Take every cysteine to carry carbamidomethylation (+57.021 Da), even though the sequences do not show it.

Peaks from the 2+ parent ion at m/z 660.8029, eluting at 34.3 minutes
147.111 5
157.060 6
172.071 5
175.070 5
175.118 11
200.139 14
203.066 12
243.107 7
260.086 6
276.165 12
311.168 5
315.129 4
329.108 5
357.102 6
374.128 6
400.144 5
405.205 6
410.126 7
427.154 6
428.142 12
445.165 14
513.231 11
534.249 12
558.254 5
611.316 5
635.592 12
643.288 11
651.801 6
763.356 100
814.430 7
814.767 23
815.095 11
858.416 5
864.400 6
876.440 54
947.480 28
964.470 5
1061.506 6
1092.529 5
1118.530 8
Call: SDGNALTQEETR
Certainty: 99%
Mods: none; Precursor error: -3.1 ppm; Intensity explained: 69%; Bond coverage: 9 of 11; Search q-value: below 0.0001; Residues the ladder does not order: S1-D2, T7-Q8
Peak identities: 763.356 [y6], 876.440 [y7], 947.480 [y8], 445.165 [b5], 428.142 [b5-NH3], 203.066 [b2], 276.165 [y2], 534.249 [y4], 175.118 [y1], 1118.530 [y10], 243.107 [internal GNA], 427.154 [b5-H2O], 260.086 [b3], 1061.506 [y9], 357.102 [b4-NH3], 405.205 [y3], 374.128 [b4], 651.801 [p-H2O^2], 175.070 [a2], 172.071 [internal GN], 858.416 [y7-H2O], 558.254 [b6]

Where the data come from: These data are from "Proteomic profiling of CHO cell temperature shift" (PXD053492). Sample species: Cricetulus griseus. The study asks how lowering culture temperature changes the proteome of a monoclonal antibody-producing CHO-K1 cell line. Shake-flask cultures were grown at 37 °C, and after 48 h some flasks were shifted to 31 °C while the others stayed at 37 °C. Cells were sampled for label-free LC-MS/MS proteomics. Sample conditions: strain: CHO-K1 (monoclonal antibody producing); material: cells; medium: SFM-II; treatment: 37 °C (no shift). Proteins were proteolysed with trypsin. MS2 spectra: HCD, acquired on Orbitrap Eclipse.